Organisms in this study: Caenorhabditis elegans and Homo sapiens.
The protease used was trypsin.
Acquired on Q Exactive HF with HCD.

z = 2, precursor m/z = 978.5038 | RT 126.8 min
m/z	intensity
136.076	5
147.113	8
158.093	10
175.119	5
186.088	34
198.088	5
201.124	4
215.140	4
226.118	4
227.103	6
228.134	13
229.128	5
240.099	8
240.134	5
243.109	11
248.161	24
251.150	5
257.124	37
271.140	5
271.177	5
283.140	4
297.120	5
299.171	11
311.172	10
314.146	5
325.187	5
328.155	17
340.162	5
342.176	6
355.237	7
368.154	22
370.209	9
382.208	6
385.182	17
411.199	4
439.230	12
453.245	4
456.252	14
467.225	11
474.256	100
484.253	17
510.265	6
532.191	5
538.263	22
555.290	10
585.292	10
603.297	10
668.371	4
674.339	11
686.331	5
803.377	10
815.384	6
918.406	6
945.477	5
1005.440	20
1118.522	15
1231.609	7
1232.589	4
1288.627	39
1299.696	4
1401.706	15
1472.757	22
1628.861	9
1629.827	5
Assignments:
147.113 y(1)
158.093 a(2)
186.088 b(2)
201.124 internal IS
227.103 internal EP
228.134 internal AGV
229.128 a(3)
240.099 b(3)-NH3
248.161 y(2)
257.124 b(3)
271.140 internal AAAG
299.171 internal AAGV
355.237 internal AIGL
368.154 b(5)-NH3
385.182 b(5)
456.252 y(4)-H2O
467.225 b(6)-NH3
474.256 y(4)
484.253 b(6)
538.263 b(7)-NH3
555.290 b(7)
585.292 y(5)-H2O
603.297 y(5)
668.371 b(8)
674.339 y(6)
803.377 y(7)
918.406 y(8)
1005.440 y(9)
1118.522 y(10)
1231.609 y(11)
1288.627 y(12)
1401.706 y(13)
1472.757 y(14)
1628.861 y(16)
Possible identities:
- NAAAGVAIGLISDEAEPETK (prob. 99%)
Formula: C83H138N22O32 | Monoisotopic mass: 1954.9848 Da | Bonds covered: 17 of 19 | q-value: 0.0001 | Order taken from the database: N1-A2, P17-E18